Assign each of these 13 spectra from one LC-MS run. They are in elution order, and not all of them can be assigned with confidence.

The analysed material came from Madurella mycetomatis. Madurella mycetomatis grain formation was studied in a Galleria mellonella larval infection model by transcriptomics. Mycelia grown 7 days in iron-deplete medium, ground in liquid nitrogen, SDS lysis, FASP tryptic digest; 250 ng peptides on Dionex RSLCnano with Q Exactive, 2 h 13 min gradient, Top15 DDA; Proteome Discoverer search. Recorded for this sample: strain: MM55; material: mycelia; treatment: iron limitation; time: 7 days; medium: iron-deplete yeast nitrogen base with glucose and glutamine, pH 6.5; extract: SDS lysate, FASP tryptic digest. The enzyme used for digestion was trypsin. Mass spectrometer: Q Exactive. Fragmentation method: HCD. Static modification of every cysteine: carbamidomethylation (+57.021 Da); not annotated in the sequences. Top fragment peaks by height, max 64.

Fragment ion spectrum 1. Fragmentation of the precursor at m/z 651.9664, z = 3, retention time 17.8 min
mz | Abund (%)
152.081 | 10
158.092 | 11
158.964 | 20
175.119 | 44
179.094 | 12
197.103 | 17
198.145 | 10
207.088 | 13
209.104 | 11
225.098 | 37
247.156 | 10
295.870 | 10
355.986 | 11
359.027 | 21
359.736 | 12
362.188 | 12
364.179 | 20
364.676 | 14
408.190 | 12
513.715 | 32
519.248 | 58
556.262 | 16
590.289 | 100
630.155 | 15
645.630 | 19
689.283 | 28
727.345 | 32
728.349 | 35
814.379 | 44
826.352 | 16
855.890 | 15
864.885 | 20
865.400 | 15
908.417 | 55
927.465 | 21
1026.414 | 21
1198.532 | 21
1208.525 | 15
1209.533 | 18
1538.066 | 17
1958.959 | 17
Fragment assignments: y1 at 175.119, y5 at 519.248, y6 at 590.289, y7 at 727.345, y7++ at 364.179, y8 at 814.379, y9 at 927.465, y14++ at 728.349, y17++ at 864.885, y18++ at 908.417, b2 at 225.098, b8 at 826.352, b10 at 1026.414, b10++ at 513.715, y1-NH3 at 158.092, y17-H2O++ at 855.890, b2-H2O at 207.088, b12-H2O at 1208.525, b12-NH3 at 1209.533, a2 at 197.103, parent-H2O+++ at 645.630, internal HA at 209.104
Proposed sequence: HSTGDRGDAELSHASAGER via the M+1 peak
Probability correct: 99%
Modifications: none
Molecular formula: C76H121N29O32
Calculated mass: 1951.8732 Da
Share of listed intensity explained: 70%
Bonds covered: 10 of 18
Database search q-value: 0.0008
Protein: tRNA ligase (MMYC01_202691, A0A175WA52)
Protein's organism: Madurella mycetomatis
Measured neutral mass: 1952.877 Da (M+1 peak)

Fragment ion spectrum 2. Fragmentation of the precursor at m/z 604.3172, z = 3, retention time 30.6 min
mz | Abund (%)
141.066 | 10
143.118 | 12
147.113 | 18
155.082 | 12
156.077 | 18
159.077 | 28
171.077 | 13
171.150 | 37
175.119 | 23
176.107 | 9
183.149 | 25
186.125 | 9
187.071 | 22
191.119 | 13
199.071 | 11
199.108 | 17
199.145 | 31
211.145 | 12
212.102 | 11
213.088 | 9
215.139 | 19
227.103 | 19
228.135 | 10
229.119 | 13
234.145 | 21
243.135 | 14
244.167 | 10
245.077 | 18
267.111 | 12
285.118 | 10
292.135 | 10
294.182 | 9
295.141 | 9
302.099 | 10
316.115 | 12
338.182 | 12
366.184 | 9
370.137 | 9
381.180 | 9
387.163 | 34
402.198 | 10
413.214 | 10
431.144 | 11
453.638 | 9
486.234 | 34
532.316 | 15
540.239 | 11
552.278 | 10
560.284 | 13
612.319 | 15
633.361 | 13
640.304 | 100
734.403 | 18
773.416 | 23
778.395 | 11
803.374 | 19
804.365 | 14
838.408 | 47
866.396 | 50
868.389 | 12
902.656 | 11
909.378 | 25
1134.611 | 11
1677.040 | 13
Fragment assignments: y1 at 147.113, y2 at 234.145, y6 at 532.316, y7 at 633.361, y8 at 734.403, b3 at 387.163, b4 at 486.234, b6 at 640.304, b8 at 866.396, b3-NH3 at 370.137, a8 at 838.408, internal PGPE at 381.180
Proposed sequence: DRDVPGPEPLTTGAAVSK via the M+1 peak
Probability correct: 99%
Modifications: none
Molecular formula: C77H128N22O28
Calculated mass: 1808.9268 Da
Share of listed intensity explained: 33%
Bonds covered: 9 of 17
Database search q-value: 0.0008
Protein: NADPH-dependent diflavin oxidoreductase 1 (MMYC01_200134, A0A150ASP4)
Protein's organism: Madurella mycetomatis
Measured neutral mass: 1809.930 Da (M+1 peak)

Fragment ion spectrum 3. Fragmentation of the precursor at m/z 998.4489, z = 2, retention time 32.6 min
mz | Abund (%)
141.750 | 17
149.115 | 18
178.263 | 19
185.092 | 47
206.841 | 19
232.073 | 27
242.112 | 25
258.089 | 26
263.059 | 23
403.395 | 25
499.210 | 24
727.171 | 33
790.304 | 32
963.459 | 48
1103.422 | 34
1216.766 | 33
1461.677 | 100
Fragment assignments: y10 at 963.459, y14 at 1461.677, b2 at 232.073
Proposed sequence: ACTTTPCQLGGCGSDAIVK
Probability correct: 60%
Alternatives: anything else [40%]
Measured neutral mass: 1994.883 Da

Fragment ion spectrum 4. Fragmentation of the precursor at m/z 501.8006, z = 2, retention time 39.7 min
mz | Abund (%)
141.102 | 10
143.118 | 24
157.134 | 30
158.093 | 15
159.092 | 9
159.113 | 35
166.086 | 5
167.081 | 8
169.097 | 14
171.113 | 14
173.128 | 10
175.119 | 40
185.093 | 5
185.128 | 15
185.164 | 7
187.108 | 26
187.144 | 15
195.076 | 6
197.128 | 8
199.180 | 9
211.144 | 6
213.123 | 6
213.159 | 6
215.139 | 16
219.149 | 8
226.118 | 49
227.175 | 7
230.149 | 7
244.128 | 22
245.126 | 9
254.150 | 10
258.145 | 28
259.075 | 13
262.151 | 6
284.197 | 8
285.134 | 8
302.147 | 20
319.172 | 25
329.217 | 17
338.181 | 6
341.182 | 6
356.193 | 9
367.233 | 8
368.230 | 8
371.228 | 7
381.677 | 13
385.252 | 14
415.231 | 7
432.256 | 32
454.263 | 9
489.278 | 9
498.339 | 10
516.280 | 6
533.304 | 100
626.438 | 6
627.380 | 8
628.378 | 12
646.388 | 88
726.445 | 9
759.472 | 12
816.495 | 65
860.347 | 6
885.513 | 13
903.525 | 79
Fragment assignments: y1 at 175.119, y2 at 262.151, y3 at 319.172, y4 at 432.256, y5 at 533.304, y6 at 646.388, y7 at 759.472, y8 at 816.495, y9 at 903.525, b2 at 187.108, b3 at 244.128, y1-NH3 at 158.093, y2-NH3 at 245.126, y3-NH3 at 302.147, y4-NH3 at 415.231, y5-NH3 at 516.280, y6-H2O at 628.378, y9-H2O at 885.513, b2-H2O at 169.097, b3-H2O at 226.118, a2 at 159.113, internal GL-CO at 143.118, internal GL at 171.113, internal LT-CO at 187.144, internal LT-H2O at 197.128, internal LL-CO at 199.180, internal LT at 215.139, internal LL at 227.175, internal SGL at 258.145, internal GLL at 284.197, internal SGLL at 371.228
Proposed sequence: VSGLLTIGSR
Probability correct: 99%
Modifications: none
Molecular formula: C43H79N13O14
Calculated mass: 1001.5869 Da
Precursor error: -0.3 ppm
Share of listed intensity explained: 73%
Bonds covered: 9 of 9
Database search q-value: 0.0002
Protein: ATP citrate synthase (MMYC01_202379, A0A175W850)
Protein's organism: Madurella mycetomatis
Measured neutral mass: 1001.587 Da

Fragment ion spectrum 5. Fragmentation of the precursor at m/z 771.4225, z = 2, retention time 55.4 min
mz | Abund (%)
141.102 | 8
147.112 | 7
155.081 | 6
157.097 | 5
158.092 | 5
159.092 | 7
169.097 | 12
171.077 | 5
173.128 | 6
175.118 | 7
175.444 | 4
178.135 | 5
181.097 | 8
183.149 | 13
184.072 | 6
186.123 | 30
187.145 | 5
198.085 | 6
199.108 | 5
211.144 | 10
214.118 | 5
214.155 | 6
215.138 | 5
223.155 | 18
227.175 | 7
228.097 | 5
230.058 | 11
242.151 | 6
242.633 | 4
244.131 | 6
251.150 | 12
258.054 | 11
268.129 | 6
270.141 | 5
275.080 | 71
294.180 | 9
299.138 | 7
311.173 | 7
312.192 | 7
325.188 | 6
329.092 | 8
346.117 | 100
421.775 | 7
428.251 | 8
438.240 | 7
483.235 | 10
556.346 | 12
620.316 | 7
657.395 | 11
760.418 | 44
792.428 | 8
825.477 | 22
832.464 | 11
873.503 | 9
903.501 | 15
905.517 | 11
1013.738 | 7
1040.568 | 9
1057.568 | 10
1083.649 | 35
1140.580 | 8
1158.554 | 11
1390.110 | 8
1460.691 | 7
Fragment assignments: y1 at 147.112, y8 at 760.418, y9 at 873.503, y11 at 1083.649, b2 at 275.080, b3 at 346.117, y9-H2O++ at 428.251, b2-NH3 at 258.054, b3-NH3 at 329.092, internal GLA at 242.151
Proposed sequence: CNAIPILPSTGLASK
Probability correct: 90%
Modifications: only the fixed ones
Molecular formula: C67H116N18O21S
Calculated mass: 1540.8283 Da
Precursor error: +1.4 ppm
Share of listed intensity explained: 39%
Bonds covered: 6 of 14
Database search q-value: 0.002
Protein: Histidine biosynthesis trifunctional protein (MMYC01_200624, A0A175WIR1)
Protein's organism: Madurella mycetomatis
Measured neutral mass: 1540.830 Da

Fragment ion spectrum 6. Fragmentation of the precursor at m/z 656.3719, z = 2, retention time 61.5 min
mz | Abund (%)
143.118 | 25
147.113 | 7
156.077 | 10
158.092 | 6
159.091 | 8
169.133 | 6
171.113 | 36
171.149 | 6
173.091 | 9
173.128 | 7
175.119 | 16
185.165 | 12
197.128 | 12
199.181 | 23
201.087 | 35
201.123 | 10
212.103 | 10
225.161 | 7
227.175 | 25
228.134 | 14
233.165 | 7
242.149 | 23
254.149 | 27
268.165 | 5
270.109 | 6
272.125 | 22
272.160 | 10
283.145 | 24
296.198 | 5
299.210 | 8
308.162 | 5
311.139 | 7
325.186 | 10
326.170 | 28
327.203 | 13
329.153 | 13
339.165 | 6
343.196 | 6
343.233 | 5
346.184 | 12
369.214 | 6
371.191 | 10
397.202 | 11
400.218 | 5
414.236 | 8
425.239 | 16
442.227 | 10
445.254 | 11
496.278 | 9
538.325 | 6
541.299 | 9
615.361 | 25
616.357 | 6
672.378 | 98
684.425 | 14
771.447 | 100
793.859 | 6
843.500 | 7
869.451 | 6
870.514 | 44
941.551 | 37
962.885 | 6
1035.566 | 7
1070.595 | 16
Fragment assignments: y1 at 175.119, y3 at 346.184, y4 at 445.254, y6 at 615.361, y7 at 672.378, y8 at 771.447, y9 at 870.514, y10 at 941.551, y11 at 1070.595, b2 at 171.113, b3 at 242.149, b4 at 371.191, b5 at 442.227, b6 at 541.299, y1-NH3 at 158.092, y3-NH3 at 329.153, a2 at 143.118, a4 at 343.196, a5 at 414.236, internal AE-CO at 173.091, internal AE at 201.087, internal GGL at 228.134, internal AEA at 272.125, internal AVVG at 327.203
Proposed sequence: GLAEAVVGGLVGNR
Probability correct: 99%
Modifications: none
Molecular formula: C56H98N18O18
Calculated mass: 1310.7306 Da
Precursor error: -1.1 ppm
Share of listed intensity explained: 60%
Bonds covered: 10 of 13
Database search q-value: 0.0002
Protein: Uncharacterized protein (MMYC01_204355, A0A175W5T7)
Protein's organism: Madurella mycetomatis
Measured neutral mass: 1310.729 Da

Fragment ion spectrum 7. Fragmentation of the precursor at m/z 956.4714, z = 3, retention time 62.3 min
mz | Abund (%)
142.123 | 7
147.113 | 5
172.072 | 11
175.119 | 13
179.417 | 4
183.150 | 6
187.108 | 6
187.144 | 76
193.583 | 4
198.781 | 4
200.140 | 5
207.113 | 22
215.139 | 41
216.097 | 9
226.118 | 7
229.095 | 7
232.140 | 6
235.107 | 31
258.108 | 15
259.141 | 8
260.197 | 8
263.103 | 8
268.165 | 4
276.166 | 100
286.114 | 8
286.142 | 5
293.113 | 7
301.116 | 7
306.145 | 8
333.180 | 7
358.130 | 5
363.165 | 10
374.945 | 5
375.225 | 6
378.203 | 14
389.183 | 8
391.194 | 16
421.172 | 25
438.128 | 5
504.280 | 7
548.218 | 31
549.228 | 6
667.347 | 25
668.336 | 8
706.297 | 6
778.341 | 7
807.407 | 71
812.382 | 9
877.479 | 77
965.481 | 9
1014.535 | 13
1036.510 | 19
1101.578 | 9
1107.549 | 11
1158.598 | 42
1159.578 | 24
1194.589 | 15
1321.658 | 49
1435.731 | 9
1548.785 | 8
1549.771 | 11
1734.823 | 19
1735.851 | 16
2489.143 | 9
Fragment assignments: y1 at 175.119, y2 at 276.166, y3 at 391.194, y4 at 504.280, y5 at 667.347, y7 at 877.479, y8 at 1014.535, y9 at 1101.578, y10 at 1158.598, y11 at 1321.658, y13 at 1548.785, y15 at 1734.823, b2 at 215.139, b3 at 378.203, y2-NH3 at 259.141, y20-H2O++ at 1107.549, a2 at 187.144, internal GN at 172.072, internal YA-CO at 207.113, internal NN at 229.095, internal YA at 235.107, internal AAD at 258.108, internal GNN at 286.114, internal ADV at 286.142, internal DAN at 301.116, internal YAA at 306.145, internal YAAD at 421.172
Proposed sequence: TIYAADVGNNIDANIYGSHPIYLDTR via the M+1 peak
Probability correct: 95%
Modifications: none
Molecular formula: C127H192N34O42
Calculated mass: 2865.3933 Da
Share of listed intensity explained: 63%
Bonds covered: 14 of 25
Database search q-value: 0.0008
Protein: alpha-glucosidase (MMYC01_206662, A0A175VX48)
Protein's organism: Madurella mycetomatis
Measured neutral mass: 2866.392 Da (M+1 peak)

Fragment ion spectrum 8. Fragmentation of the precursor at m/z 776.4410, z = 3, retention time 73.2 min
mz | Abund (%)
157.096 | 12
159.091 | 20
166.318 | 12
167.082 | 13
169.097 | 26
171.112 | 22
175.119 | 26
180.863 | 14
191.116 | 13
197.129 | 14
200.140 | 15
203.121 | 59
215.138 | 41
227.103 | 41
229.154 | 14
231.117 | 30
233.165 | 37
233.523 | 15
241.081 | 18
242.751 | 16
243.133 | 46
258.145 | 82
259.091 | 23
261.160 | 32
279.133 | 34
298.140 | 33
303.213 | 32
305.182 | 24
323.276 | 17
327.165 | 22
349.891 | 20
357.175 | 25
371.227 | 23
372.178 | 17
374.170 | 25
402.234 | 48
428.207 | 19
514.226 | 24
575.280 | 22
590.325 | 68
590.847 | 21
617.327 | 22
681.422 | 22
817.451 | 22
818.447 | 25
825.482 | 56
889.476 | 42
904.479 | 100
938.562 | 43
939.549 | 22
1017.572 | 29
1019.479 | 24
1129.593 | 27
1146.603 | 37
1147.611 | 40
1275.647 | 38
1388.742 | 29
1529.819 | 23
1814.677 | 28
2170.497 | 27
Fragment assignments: y2 at 303.213, y5 at 590.325, y7 at 817.451, y8 at 904.479, y9 at 1017.572, y10 at 1146.603, y11 at 1275.647, y12 at 1388.742, b3 at 258.145, b4 at 371.227, b8 at 825.482, b9 at 938.562, b11++ at 590.847, y10-NH3 at 1129.593, internal PQT at 327.165, internal IEE at 372.178, y10 iso1 at 1147.611
Proposed sequence: SGLIKPQTLIEELSNLTADRK via the M+1 peak
Probability correct: 99%
Modifications: none
Molecular formula: C101H176N28O34
Calculated mass: 2325.2904 Da
Share of listed intensity explained: 39%
Bonds covered: 11 of 20
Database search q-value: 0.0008
Protein: Acetolactate synthase (MMYC01_209728, A0A175VPN9)
Protein's organism: Madurella mycetomatis
Measured neutral mass: 2326.301 Da (M+1 peak)

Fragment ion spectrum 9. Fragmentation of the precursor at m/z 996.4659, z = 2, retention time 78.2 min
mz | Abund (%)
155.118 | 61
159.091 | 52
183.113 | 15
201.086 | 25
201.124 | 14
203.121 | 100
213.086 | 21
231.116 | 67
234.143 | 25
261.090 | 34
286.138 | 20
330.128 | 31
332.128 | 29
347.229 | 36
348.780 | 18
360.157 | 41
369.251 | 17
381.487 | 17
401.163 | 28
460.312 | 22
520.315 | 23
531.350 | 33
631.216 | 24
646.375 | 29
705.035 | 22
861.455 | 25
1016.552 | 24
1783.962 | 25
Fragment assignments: y2 at 234.143, y3 at 347.229, y4 at 460.312, y5 at 531.350, y6 at 646.375, y10 at 1016.552, b2 at 231.116, b3 at 360.157, a2 at 203.121, internal LS-H2O at 183.113, internal EA at 201.086, internal LS at 201.124, internal ME at 261.090, internal EGV at 286.138, internal DVD at 330.128, internal MEA at 332.128, internal DEGV at 401.163, immonium W at 159.091
Proposed sequence: VMEAWDDEGVDVDALLSK
Probability correct: 90%
Modifications: none
Molecular formula: C86H134N20O32S
Calculated mass: 1990.9194 Da
Precursor error: -1.1 ppm
Share of listed intensity explained: 71%
Bonds covered: 8 of 17
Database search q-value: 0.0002
Protein: ATP-dependent RNA helicase DDX42 (MMYC01_200648, A0A175WGF8)
Protein's organism: Madurella mycetomatis
Measured neutral mass: 1990.917 Da

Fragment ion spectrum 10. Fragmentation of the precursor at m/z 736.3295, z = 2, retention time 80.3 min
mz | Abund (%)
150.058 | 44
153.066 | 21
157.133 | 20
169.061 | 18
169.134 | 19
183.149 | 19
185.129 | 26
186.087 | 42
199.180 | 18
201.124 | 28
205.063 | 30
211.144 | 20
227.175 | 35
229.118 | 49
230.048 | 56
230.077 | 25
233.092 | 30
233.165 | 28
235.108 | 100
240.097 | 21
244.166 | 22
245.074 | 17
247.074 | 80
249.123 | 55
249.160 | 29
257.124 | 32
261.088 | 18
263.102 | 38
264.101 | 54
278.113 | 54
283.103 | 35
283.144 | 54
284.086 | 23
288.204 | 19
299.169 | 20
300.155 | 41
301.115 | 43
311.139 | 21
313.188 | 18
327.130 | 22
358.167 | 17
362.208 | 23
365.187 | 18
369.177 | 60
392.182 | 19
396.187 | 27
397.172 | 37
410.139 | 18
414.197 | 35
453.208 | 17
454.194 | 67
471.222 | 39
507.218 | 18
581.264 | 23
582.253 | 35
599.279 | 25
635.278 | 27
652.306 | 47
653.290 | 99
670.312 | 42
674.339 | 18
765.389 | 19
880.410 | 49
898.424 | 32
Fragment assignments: y1 at 150.058, y2 at 264.101, b2 at 186.087, b3 at 301.115, b4 at 414.197, b5 at 471.222, b6 at 599.279, b7 at 670.312, b9 at 898.424, y2-NH3 at 247.074, y3-NH3 at 410.139, b2-NH3 at 169.061, b3-H2O at 283.103, b3-NH3 at 284.086, b4-H2O at 396.187, b4-NH3 at 397.172, b5-H2O at 453.208, b5-NH3 at 454.194, b6-H2O at 581.264, b6-NH3 at 582.253, b7-H2O at 652.306, b7-NH3 at 653.290, b8-H2O at 765.389, b9-H2O at 880.410, internal AI-CO at 157.133, internal AI at 185.129, internal DL-CO at 201.124, internal DL at 229.118, internal DF-CO at 235.108, internal GQA at 257.124, internal DF at 263.102, internal YN at 278.113, internal FY-CO at 283.144, internal LGQ at 299.169, internal AID at 300.155, internal FY at 311.139, internal QAI at 313.188
Proposed sequence: QGDLGQAIDFYNM
Probability correct: 99%
Modifications: none
Molecular formula: C64H94N16O22S
Calculated mass: 1470.6449 Da
Precursor error: -0.3 ppm
Share of listed intensity explained: 67%
Bonds covered: 9 of 12
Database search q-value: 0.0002
Protein: Heat shock protein sti1 (MMYC01_203500, A0A175W6P7)
Protein's organism: Madurella mycetomatis
Measured neutral mass: 1470.644 Da

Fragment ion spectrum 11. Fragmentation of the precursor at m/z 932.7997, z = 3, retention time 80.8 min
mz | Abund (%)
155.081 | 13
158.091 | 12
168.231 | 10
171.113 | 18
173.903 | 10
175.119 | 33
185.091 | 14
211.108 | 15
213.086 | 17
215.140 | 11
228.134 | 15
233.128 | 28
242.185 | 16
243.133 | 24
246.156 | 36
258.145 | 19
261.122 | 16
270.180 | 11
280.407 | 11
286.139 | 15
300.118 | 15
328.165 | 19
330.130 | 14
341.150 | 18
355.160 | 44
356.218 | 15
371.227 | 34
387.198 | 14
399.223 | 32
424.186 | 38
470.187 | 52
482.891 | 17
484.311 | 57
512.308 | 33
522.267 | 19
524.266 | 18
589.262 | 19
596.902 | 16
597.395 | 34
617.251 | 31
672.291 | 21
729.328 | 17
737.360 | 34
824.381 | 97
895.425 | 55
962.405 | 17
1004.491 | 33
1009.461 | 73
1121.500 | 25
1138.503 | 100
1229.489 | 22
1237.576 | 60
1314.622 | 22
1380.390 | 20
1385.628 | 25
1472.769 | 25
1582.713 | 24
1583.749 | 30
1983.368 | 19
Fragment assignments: y1 at 175.119, y2 at 246.156, y4 at 522.267, y6 at 737.360, y7 at 824.381, y8 at 895.425, y9 at 1009.461, y10 at 1138.503, y11 at 1237.576, b2 at 242.185, b3 at 371.227, b4 at 484.311, b5 at 597.395, y1-NH3 at 158.091, y10-NH3 at 1121.500, internal PG at 155.081, internal EL-CO at 215.140, internal EL at 243.133, internal KE at 258.145, internal PGAE at 355.160, internal ELI at 356.218, internal PGAED at 470.187, internal PGAEDF at 617.251
Proposed sequence: LKELIPGAEDFPTFVENASSQFEAR via the M+1 peak
Probability correct: 99%
Modifications: none
Molecular formula: C126H191N31O41
Calculated mass: 2794.3814 Da
Share of listed intensity explained: 56%
Bonds covered: 13 of 24
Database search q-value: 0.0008
Protein: Phosphoribosylformylglycinamidine synthase (MMYC01_209723, A0A175VPN0)
Protein's organism: Madurella mycetomatis
Measured neutral mass: 2795.377 Da (M+1 peak)

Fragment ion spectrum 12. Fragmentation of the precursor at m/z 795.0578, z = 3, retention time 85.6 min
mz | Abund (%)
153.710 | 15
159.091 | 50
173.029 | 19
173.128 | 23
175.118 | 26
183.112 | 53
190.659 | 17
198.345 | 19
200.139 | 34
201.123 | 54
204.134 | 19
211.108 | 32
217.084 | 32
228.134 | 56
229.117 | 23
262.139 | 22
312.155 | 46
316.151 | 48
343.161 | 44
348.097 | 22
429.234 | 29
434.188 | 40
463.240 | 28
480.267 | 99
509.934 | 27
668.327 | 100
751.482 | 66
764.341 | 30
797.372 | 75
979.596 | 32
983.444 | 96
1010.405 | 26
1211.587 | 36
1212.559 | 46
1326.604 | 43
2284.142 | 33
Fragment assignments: y1 at 175.118, y4 at 480.267, y6 at 668.327, y7 at 797.372, y8 at 983.444, y11 at 1326.604, b2 at 201.123, b4 at 429.234, y4-NH3 at 463.240, b2-H2O at 183.112, b3-H2O at 312.155, a2 at 173.128, internal EV-H2O at 211.108, internal EV at 229.117, internal SEV at 316.151, immonium W at 159.091
Proposed sequence: LSEVLLQSWDEVWEGMPHAR via the M+1 peak
Probability correct: 90%
Modifications: none
Molecular formula: C107H160N28O32S
Calculated mass: 2381.1474 Da
Share of listed intensity explained: 57%
Bonds covered: 8 of 19
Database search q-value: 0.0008
Protein: glutathione transferase (MMYC01_203051, A0A175W609)
Protein's organism: Madurella mycetomatis
Measured neutral mass: 2382.152 Da (M+1 peak)

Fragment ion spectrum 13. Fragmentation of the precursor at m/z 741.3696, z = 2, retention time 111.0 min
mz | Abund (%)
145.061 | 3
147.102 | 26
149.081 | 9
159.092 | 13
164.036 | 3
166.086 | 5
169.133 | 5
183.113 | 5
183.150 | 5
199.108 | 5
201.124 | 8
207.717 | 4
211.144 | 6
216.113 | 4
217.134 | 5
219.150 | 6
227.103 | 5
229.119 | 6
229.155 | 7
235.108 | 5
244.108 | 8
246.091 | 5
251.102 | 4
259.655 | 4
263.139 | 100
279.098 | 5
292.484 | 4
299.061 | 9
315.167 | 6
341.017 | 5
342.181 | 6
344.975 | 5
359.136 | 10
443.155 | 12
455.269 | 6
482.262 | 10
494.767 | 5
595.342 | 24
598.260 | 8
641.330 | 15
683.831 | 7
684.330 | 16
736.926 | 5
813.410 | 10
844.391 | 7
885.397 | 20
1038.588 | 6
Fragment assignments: y1 at 166.086, y2 at 263.139, b2 at 145.061, b4 at 315.167, b8 at 844.391, b6-H2O at 598.260, internal GWD at 359.136, immonium W at 159.092
Proposed sequence: SGLGWDLDYIVPF
Probability correct: 80%
Alternatives: anything else [20%]
Measured neutral mass: 1480.725 Da